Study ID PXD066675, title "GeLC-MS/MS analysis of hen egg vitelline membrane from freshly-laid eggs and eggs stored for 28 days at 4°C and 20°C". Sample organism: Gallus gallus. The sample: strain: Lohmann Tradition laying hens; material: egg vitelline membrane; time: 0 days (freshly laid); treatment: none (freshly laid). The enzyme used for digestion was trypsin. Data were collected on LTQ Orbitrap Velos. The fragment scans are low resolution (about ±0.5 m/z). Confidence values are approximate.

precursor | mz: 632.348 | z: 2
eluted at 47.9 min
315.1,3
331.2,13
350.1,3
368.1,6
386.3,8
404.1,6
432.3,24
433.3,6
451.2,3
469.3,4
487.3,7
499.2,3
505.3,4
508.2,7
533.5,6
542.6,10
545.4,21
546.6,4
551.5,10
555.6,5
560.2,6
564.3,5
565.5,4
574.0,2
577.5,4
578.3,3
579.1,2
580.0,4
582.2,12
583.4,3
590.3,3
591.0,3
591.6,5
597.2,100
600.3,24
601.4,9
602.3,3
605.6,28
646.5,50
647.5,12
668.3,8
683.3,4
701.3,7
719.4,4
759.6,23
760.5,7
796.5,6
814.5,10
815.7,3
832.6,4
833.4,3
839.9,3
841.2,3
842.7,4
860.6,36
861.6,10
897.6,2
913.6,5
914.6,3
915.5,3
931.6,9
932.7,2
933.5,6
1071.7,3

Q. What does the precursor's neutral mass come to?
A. Take the m/z, subtract 1.00728, multiply what remains by 2, and you get 1262.681 Da.

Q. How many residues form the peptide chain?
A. The peptide has 13 residues.

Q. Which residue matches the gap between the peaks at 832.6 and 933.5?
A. That is a gap of 100.9, so it matches threonine (T) (residue mass 101.0).

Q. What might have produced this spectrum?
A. SGSTATLTITGVR, 0.99

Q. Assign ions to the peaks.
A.
y6+: 646.5
y8+: 860.6
y4+: 432.3
b7-H2O+: 600.3
y7+: 759.6
y5+: 545.4
y3+: 331.2
y6+ isotope: 647.5
b9-H2O+: 814.5
y8+ isotope: 861.6
y11-H2O++: 551.5
b7-H2O+ isotope: 601.4
y9+: 931.6
b5-H2O+: 386.3
b6-H2O+: 487.3
y7+ isotope: 760.5
b10+: 933.5
y4+ isotope: 433.3
y9-H2O+: 913.6
b9+: 832.6
y8-H2O+: 842.7
b8+: 719.4
y5+ isotope: 546.6
b6+: 505.3
b10-H2O+: 915.5
a7+: 590.3
b12-H2O+: 1071.7
b9-H2O+ isotope: 815.7
y9+ isotope: 932.7

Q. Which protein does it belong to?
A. Ig-like domain-containing protein (A0A8V1A3B5), residues 109 to 121; the same sequence is also encoded elsewhere (other genes: 1).

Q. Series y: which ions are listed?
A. y3, y4, y5, y6, y7, y8 and y9.

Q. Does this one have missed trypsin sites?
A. It has none.

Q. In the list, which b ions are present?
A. b6, b8, b9 and b10.